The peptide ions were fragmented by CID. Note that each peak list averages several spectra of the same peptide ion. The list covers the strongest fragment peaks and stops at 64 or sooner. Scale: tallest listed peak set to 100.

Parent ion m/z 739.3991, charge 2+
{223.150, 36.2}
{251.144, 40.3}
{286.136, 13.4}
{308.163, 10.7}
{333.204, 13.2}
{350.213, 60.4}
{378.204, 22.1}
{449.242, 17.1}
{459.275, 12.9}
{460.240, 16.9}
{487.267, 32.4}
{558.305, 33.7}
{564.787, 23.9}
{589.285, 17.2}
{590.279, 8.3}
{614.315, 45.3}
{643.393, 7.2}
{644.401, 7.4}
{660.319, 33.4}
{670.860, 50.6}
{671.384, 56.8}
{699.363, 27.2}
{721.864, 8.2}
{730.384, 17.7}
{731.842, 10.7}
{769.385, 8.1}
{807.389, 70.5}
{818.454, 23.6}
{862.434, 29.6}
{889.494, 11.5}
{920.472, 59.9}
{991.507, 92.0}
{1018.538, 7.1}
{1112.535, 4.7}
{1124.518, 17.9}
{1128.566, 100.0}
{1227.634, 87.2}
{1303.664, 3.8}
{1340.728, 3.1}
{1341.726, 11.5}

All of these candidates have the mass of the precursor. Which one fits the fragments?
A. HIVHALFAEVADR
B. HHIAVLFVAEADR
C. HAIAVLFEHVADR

A, sequence HIVHALFAEVADR.

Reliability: very strong
Identified fragments:
- 223.150: a2+
- 251.144: b2+
- 286.136: int VAD
- 308.163: int VHA
- 350.213: b3+
- 459.275: a4+
- 460.240: y4+
- 487.267: b4+
- 558.305: b5+
- 564.787: y10++
- 589.285: y5+
- 590.279: y5+ isotope
- 614.315: y11++
- 643.393: a6+
- 660.319: y6+
- 670.860: y12++
- 671.384: b6+
- 730.384: precursor-H2O++
- 807.389: y7+
- 818.454: b7+
- 889.494: b8+
- 920.472: y8+
- 991.507: y9+
- 1018.538: b9+
- 1128.566: y10+
- 1227.634: y11+
- 1303.664: b12+
- 1340.728: y12+